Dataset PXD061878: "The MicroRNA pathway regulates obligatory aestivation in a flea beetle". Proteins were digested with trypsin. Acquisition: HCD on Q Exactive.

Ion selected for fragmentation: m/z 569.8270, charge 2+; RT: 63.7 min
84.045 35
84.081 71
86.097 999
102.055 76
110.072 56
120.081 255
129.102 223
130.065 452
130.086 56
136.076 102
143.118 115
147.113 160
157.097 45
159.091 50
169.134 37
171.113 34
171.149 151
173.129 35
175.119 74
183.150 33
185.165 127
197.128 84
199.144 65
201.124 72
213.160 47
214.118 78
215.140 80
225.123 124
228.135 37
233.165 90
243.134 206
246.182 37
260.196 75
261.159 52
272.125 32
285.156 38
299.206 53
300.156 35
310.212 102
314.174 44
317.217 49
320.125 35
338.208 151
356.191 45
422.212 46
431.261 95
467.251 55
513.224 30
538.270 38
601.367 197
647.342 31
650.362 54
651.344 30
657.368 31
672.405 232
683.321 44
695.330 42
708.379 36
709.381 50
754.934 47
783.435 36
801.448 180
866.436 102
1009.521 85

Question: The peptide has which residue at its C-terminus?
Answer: K, that is, lysine.

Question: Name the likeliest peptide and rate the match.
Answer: [-17.0265]-QLIEAGINAVK 0.99

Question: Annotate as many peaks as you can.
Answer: 86.097 -> L/I immonium | 672.405 -> y7 | 129.102 -> y1-H2O | 243.134 -> IE internal | 601.367 -> y6 | 801.448 -> y8 | 147.113 -> y1 | 338.208 -> b3 | 225.123 -> b2 | 143.118 -> GI-CO internal | 310.212 -> a3 | 431.261 -> y4 | 197.128 -> a2 | 215.140 -> IE-CO internal | 102.055 -> E immonium | 84.081 -> K-NH3 immonium | 130.086 -> y1-NH3 | 467.251 -> b4 | 299.206 -> y3-H2O | 317.217 -> y3 | 356.191 -> AGIN internal | 314.174 -> IEA internal | 285.156 -> GIN internal | 228.135 -> IN internal | 246.182 -> y2 | 783.435 -> y8-H2O | 84.045 -> a1 | 171.113 -> GI internal